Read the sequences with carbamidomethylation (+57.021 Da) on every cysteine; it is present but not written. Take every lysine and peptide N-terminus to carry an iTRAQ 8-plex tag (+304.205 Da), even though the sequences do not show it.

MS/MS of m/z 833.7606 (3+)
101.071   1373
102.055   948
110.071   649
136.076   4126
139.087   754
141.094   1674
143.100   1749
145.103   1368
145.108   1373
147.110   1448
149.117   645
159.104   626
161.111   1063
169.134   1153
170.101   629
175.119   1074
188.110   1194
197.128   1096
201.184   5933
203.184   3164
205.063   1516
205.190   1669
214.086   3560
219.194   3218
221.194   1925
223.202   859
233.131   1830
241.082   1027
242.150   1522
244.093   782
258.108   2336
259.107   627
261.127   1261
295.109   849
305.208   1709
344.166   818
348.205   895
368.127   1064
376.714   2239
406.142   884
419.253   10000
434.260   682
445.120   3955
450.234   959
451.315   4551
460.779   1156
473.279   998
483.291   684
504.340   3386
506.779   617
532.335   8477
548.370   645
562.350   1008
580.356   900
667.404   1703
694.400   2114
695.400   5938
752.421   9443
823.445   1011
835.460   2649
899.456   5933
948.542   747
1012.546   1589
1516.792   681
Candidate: NLYGM(ox)LQEFM(ox)LENEK
Estimated confidence: confident
PTMs: oxidation on M5 and oxidation on M10; Mass error: -1.9 ppm; Intensity explained: 60%; Cleavages seen: 10 of 14; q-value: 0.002; Source protein: Kinesin-like protein (Kif12, G3V6Y3); Protein positions: 422-436; Observed mass: 2498.260 Da; Stretches of unproven order: Q7-L11
Fragment ions: {"101.071": "imm(Q)", "102.055": "imm(E)", "136.076": "imm(Y)", "205.063": "internal GM(ox)", "233.131": "internal M(ox)L-CO", "242.150": "internal LQ", "244.093": "internal EN", "258.108": "internal QE", "259.107": "internal QE+i", "261.127": "internal M(ox)L", "295.109": "internal FM(ox)", "305.208": "intact tag", "368.127": "internal YGM(ox)", "419.253": "b1", "451.315": "y1", "504.340": "a2", "532.335": "b2", "562.350": "y2-H2O", "580.356": "y2", "667.404": "a3", "694.400": "y3", "695.400": "b3", "752.421": "b4", "823.445": "y4", "835.460": "b5-CH4SO", "899.456": "b5", "948.542": "b6-CH4SO", "1012.546": "b6"}

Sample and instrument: Source organism: Rattus rattus. Conditions of this sample: material: INS-1E insulinoma cells; strain: INS-1E. The digest was prepared with trypsin. Spectra were acquired by HCD fragmentation; the instrument was LTQ Orbitrap Velos.